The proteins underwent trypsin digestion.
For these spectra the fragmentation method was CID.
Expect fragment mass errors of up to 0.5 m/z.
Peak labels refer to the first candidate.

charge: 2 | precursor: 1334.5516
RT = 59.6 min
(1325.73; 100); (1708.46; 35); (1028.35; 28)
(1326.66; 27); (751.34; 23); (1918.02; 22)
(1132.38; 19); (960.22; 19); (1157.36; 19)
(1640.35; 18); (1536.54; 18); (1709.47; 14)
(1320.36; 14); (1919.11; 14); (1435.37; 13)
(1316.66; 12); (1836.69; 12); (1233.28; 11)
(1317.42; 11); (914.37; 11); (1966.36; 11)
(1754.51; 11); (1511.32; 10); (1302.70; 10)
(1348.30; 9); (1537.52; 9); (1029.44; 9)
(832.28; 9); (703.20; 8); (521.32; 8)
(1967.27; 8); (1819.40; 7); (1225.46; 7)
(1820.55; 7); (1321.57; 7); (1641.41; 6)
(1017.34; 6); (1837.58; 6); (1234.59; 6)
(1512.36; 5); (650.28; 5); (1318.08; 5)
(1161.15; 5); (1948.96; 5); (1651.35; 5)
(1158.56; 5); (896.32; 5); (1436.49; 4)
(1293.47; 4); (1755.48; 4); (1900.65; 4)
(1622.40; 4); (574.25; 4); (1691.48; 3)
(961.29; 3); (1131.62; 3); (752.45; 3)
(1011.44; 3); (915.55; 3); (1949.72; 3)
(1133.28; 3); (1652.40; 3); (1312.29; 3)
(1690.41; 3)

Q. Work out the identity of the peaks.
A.
- y4, 521.32
- b5, 574.25
- y5, 650.28
- b6, 703.20
- y6, 751.34
- y6 iso1, 752.45
- b7, 832.28
- y7-H2O, 896.32
- y7, 914.37
- y7 iso1, 915.55
- b8, 960.22
- b8 iso1, 961.29
- b9, 1017.34
- y8, 1028.35
- y8 iso1, 1029.44
- b10, 1132.38
- b10 iso1, 1133.28
- y9, 1157.36
- y19^2+, 1161.15
- y20^2+, 1225.46
- b11, 1233.28
- y10, 1320.36
- precursor-H2O^2+, 1325.73
- b12, 1348.30
- y11, 1435.37
- y11 iso1, 1436.49
- b13, 1511.32
- b13 iso1, 1512.36
- y12, 1536.54
- y12 iso1, 1537.52
- b14-H2O, 1622.40
- b14, 1640.35
- b14 iso1, 1641.41
- y13, 1651.35
- y13 iso1, 1652.40
- y14-H2O, 1690.41
- y14-NH3, 1691.48
- y14, 1708.46
- y14 iso1, 1709.47
- b15, 1754.51
- b15 iso1, 1755.48
- y15-NH3, 1819.40
- y15-NH3 iso1, 1820.55
- y15, 1836.69
- y15 iso1, 1837.58
- b16-NH3, 1900.65

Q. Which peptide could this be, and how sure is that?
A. AM[Oxidation]ELLEEQGDTDYENYTENMEK [confident]